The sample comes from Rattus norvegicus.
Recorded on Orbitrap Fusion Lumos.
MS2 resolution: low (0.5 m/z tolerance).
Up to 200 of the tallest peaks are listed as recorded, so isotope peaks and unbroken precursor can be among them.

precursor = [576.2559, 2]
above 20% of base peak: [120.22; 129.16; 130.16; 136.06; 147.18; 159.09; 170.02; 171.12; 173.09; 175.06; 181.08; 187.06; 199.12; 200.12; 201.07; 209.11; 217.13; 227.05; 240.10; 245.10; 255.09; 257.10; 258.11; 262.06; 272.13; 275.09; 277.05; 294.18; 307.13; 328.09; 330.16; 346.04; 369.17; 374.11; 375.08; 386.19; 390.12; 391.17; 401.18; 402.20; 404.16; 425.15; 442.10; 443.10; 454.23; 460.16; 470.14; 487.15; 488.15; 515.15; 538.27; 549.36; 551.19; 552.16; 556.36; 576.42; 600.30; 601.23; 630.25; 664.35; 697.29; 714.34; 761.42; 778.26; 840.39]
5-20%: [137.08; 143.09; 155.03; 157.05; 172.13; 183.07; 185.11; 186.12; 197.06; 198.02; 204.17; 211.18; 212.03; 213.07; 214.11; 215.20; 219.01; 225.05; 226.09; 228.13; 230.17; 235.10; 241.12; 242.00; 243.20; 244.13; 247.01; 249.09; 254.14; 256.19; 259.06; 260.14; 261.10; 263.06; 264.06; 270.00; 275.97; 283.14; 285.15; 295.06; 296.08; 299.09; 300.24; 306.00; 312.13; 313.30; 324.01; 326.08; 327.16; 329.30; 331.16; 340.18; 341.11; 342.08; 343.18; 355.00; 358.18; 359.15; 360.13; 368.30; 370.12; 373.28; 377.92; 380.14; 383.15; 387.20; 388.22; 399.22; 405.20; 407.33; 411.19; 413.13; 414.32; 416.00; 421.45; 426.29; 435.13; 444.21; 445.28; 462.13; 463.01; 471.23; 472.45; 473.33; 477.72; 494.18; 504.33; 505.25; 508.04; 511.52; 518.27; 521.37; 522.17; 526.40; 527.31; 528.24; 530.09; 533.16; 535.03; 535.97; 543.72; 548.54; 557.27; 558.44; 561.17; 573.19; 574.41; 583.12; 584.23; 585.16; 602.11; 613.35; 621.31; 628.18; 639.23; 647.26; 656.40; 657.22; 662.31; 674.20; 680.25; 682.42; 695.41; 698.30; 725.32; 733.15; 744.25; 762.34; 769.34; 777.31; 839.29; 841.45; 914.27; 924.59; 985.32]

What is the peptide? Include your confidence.
[Gln->pyro-Glu]-QDFNLM[Oxidation]EQK
Reliability: near certain, 99%

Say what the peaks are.
y1+ +K (147.18), y2+ +Q (275.09), y3+ +E (404.16), y4+ +M[Oxidation] (551.19), y5+ +L (664.35), y6+ +N (778.26), b2+ +[Gln->pyro-Glu]-QD (227.05), b3+ +F (374.11), b4+ +N (488.15), y2-H2O+ (257.10), b4-H2O+ (470.14), a2+ (199.12), a3+ (346.04), y4+ iso1 (552.16)

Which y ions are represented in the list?
y1, y2, y3, y4, y5 and y6.

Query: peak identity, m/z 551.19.
The ion observed at m/z 551.19 is y4+. It represents the last 4 residues (MEQK), charge 1+.